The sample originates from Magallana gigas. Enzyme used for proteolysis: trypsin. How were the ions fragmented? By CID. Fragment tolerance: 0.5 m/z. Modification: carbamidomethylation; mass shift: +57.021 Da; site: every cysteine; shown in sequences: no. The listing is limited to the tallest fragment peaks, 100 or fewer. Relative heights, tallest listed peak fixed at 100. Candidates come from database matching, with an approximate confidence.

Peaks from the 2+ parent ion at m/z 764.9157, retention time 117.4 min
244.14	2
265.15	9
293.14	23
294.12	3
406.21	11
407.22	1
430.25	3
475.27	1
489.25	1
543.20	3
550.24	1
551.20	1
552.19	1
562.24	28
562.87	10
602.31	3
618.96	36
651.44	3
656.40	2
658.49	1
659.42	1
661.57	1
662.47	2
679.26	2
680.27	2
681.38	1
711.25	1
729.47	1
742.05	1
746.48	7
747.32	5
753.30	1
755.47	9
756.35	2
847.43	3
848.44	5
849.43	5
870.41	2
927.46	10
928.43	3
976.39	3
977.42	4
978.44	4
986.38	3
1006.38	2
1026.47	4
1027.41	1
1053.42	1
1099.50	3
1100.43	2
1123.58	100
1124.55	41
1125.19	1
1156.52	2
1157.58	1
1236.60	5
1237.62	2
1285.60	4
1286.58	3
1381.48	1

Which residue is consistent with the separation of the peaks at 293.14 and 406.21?
A difference of 113.07 is observed; it matches leucine or isoleucine (L/I), residue mass 113.08.

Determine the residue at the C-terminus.
That is lysine (K).

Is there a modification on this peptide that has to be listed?
Nope.

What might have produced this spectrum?
YEIPVGDVLIGEPK
Conf.: 99%
Competing matches: none found

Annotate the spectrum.
* 265.15 = a2
* 293.14 = b2
* 406.21 = b3
* 407.22 = b3+i
* 430.25 = y4
* 543.20 = y5
* 562.24 = y11(2+)
* 602.31 = b5
* 618.96 = y12(2+)
* 656.40 = y6
* 755.47 = y7
* 870.41 = y8
* 927.46 = y9
* 928.43 = y9+i
* 986.38 = b9
* 1026.47 = y10
* 1027.41 = y10+i
* 1099.50 = b10
* 1100.43 = b10+i
* 1123.58 = y11
* 1124.55 = y11+i
* 1156.52 = b11
* 1157.58 = b11+i
* 1236.60 = y12
* 1237.62 = y12+i
* 1285.60 = b12
* 1286.58 = b12+i